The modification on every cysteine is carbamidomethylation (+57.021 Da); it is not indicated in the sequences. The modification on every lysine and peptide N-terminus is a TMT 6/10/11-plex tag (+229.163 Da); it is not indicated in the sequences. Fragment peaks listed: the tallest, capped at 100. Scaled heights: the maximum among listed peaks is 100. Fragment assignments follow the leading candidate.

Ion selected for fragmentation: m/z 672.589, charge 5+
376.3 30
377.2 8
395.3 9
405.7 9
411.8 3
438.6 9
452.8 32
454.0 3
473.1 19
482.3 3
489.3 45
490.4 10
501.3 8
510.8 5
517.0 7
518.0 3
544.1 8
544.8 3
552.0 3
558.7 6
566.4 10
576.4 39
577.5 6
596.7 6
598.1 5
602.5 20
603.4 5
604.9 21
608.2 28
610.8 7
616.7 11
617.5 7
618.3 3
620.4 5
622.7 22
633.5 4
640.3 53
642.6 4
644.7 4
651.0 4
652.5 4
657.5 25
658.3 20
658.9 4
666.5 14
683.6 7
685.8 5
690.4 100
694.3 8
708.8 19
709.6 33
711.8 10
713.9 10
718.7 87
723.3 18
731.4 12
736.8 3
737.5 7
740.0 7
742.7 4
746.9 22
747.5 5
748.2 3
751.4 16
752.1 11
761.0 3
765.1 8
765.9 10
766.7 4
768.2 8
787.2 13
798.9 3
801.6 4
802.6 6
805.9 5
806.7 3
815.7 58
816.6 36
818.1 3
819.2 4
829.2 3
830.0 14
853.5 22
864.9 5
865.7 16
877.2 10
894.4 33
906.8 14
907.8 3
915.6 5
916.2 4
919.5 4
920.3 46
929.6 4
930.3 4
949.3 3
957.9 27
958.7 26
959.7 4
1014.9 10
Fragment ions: 376.3 y1 +K | 489.3 y2 +L | 602.5 y3 +L | 731.4 y4 +E | 802.6 y5 +A | 640.3 y10^2+ | 865.7 y14^2+ | 894.4 y15^2+ +G | 395.3 b3^2+ +SKD | 452.8 b4^2+ +D | 566.4 b6^2+ +QV | 666.5 b8^2+ +TV | 751.4 b10^2+ +IG | 787.2 b11^2+ +A | 694.3 b16^3+ | 906.8 b14-18^2+ | 657.5 b2-17 or b8-18^2+ | 815.7 b12^2+ or y13^2+ | 957.9 y17^2+ or b24^3+ | 1014.9 y18^2+ or y25^3+ | 377.2 y1 isotope | 490.4 y2 isotope | 603.4 y3 isotope
Call: SKDDQVTVIGAGVTLHEALAAAELLK plus a sodium ion in place of a proton (+21.982 Da), site not determined
Posterior probability: 90%
Close rivals: none in contention
Source protein: Transketolase (TKT, P29401); Residues: 498-523; Species: Homo sapiens

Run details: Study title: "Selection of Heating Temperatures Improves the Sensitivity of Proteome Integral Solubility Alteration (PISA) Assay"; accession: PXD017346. The material is from Homo sapiens. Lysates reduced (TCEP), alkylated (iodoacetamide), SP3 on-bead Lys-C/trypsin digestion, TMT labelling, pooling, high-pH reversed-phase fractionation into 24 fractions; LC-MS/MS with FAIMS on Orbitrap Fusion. Experimental condition: material: cell line lysate. Digestion of the proteins employed trypsin. Instrument and fragmentation method: Orbitrap Fusion, CID. Fragments were measured at unit resolution, so match them within 0.5 m/z.